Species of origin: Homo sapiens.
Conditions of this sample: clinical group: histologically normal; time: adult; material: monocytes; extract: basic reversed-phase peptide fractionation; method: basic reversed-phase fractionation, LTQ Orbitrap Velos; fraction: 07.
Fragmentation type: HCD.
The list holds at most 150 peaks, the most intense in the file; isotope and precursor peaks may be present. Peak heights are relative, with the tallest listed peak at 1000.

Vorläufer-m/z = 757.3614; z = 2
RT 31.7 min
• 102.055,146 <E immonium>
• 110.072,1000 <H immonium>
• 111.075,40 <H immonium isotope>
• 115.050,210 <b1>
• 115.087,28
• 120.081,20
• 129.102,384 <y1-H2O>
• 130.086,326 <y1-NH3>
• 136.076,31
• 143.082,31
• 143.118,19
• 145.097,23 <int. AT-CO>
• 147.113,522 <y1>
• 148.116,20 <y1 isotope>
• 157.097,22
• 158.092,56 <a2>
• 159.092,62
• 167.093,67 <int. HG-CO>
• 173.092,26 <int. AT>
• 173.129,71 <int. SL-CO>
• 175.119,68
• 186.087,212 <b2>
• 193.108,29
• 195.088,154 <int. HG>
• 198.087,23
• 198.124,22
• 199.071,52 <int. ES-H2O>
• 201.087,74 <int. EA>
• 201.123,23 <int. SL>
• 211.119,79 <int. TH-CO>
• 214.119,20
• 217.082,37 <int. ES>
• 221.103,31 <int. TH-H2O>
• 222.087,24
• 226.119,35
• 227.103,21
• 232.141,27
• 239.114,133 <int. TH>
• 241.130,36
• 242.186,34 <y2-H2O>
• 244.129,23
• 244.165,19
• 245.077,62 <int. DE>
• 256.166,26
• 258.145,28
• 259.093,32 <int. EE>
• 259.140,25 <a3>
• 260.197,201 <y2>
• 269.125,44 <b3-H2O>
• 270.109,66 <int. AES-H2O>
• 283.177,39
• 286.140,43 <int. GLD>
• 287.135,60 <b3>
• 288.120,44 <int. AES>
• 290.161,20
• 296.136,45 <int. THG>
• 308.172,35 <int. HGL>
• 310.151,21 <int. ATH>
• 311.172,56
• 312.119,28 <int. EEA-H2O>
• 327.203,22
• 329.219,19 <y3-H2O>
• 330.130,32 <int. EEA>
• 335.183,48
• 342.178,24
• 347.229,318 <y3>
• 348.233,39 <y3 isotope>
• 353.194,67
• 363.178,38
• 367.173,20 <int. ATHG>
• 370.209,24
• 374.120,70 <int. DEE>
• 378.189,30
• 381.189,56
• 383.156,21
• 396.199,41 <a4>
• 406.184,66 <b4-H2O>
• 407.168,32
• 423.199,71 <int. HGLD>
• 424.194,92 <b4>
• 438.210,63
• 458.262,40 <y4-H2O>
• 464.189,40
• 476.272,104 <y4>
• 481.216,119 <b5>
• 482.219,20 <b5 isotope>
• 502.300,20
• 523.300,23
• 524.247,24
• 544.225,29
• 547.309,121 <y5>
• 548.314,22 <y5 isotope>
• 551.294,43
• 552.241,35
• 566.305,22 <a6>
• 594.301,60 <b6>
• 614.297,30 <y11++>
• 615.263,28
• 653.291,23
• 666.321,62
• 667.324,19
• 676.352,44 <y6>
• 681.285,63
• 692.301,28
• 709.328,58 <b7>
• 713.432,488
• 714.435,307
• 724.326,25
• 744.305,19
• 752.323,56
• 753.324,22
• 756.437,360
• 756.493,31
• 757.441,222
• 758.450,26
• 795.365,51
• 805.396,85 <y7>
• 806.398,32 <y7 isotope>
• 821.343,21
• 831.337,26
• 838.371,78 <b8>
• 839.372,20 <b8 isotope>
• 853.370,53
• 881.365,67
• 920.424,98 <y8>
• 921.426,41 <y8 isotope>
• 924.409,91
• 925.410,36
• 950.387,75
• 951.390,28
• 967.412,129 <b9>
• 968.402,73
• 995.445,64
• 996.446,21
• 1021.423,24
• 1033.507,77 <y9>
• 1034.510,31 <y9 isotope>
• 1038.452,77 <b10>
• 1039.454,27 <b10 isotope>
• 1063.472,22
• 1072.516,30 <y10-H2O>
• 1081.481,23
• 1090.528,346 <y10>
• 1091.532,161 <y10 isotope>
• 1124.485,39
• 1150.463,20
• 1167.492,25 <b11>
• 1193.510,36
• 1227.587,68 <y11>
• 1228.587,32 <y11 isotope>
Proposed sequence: [Carbamyl]-AATHGLDEEAESLK
How sure: 0.99
Alternatives: none found
Molecular formula: C62H100N18O26; Theoretical neutral mass: 1512.7056 Da; Share of listed intensity explained: 65%; Backbone bonds with an ion: 13 of 13; Taxon: Homo sapiens; Measured neutral mass: 1512.708 Da